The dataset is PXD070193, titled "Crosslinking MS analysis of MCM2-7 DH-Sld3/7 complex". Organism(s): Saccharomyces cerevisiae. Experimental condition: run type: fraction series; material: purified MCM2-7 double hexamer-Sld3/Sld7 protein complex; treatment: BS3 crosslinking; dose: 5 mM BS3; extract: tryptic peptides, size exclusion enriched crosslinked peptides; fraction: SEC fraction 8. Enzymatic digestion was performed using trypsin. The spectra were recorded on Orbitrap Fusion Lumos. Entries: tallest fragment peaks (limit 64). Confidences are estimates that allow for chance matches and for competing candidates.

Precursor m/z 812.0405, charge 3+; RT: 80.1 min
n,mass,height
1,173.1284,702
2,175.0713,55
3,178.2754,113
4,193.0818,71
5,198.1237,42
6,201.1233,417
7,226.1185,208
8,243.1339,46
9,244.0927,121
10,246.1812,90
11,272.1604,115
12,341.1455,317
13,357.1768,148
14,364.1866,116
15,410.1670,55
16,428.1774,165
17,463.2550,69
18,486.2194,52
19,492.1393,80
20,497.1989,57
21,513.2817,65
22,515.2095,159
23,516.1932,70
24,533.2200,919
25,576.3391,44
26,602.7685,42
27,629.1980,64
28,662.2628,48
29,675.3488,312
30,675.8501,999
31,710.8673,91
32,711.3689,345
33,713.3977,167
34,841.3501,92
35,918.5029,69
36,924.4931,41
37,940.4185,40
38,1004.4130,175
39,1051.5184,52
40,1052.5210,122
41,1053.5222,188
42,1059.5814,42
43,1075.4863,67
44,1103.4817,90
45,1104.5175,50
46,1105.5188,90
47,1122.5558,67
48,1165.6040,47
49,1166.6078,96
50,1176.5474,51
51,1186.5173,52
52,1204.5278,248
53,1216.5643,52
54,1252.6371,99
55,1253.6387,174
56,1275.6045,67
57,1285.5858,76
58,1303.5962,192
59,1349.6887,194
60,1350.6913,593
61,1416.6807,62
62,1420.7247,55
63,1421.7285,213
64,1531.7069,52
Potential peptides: {"TVYVIHPNC[Trioxidation]EVLDQLEPQDSS": "90%"}
Modifications: trioxidation on C9
Elemental formula: C103H160N26O40S
Theoretical neutral mass: 2433.1006 Da
Intensity explained: 46%
Cleavages seen: 14 of 20
Protein: DNA replication licensing factor MCM6 (MCM6, P53091)
Protein's organism: Saccharomyces cerevisiae
Neutral mass: 2433.100 Da
What each peak is: 173.1284 = a(2) | 175.0713 = y(2)-18 | 193.0818 = y(2) | 201.1233 = b(2) | 341.1455 = int(PQD) | 357.1768 = int(LDQ) | 364.1866 = b(3) | 428.1774 = int(PQDS) | 463.2550 = b(4) | 486.2194 = int(DQLE) | 492.1393 = int(PNC[Trioxidation]E) | 513.2817 = int(YVIH) | 515.2095 = y(5)-18 | 516.1932 = y(5)-17 | 533.2200 = y(5) | 576.3391 = b(5) | 602.7685 = b(10)^2+ | 662.2628 = y(6) | 713.3977 = b(6) | 924.4931 = b(8) | 1075.4863 = b(9) | 1186.5173 = b(10)-18 | 1204.5278 = b(10) | 1275.6045 = a(11) | 1285.5858 = b(11)-18 | 1303.5962 = b(11) | 1416.6807 = b(12) | 1531.7069 = b(13)